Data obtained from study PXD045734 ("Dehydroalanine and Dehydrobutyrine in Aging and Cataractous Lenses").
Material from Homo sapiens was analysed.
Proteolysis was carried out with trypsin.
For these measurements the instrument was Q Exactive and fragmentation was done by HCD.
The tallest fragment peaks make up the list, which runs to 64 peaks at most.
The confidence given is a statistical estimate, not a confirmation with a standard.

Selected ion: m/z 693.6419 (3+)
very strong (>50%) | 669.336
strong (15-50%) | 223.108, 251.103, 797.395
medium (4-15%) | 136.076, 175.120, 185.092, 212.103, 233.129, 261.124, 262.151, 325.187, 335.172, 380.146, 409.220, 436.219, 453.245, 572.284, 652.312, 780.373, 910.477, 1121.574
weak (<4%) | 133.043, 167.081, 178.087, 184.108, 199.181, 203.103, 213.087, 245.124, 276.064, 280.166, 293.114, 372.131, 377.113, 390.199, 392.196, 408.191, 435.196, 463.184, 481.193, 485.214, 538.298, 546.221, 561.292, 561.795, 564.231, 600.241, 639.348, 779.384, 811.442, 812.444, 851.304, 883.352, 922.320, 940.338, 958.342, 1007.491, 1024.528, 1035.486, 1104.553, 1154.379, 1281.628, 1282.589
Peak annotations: y1 +R (175.120), y2 +S (262.151), y3 +F (409.220), y4 +Y (572.284), y5 +P (669.336), y5++ (335.172), y6 +Q (797.395), y7 +L (910.477), y8 +N (1024.528), y9 +P (1121.574), y9++ (561.292), b2 +SY (251.103), b3 +E (380.146), b4 +T (481.193), b8 (958.342), y2-NH3 (245.124), y3-NH3 (392.196), y5-NH3 (652.312), y6-H2O (779.384), y6-NH3 (780.373), y6-H2O++ (390.199), y8-NH3 (1007.491), y9-NH3 (1104.553), b4-H2O (463.184), b5-H2O (564.231), b8-H2O (940.338), a2 (223.108), internal-PN-CO (184.108), internal-TT-H2O (185.092), internal-TT (203.103), internal-PN (212.103), internal-PY-CO (233.129), internal-PY (261.124), internal-DC[Carbamidomethyl] (276.064), internal-YE (293.114), internal-PNL (325.187), internal-C[Carbamidomethyl]PN (372.131), internal-TDC[Carbamidomethyl] (377.113), internal-PYF (408.191), internal-PNLQ (453.245), imm. C(cam) (133.043), imm. Y (136.076), y9++ isotope (561.795)
Interpretation: SYETTTDC[Carbamidomethyl]PNLQPYFSR
ID confidence: 99%
Molecular formula: C90H131N23O32S; Theoretical neutral mass: 2077.9051 Da; Precursor mass error: -0.6 ppm; Share of listed intensity explained: 86%; Protein's organism: Homo sapiens; Precursor neutral mass: 2077.904 Da; Residues the ladder does not order: S1-Y2, T5-C8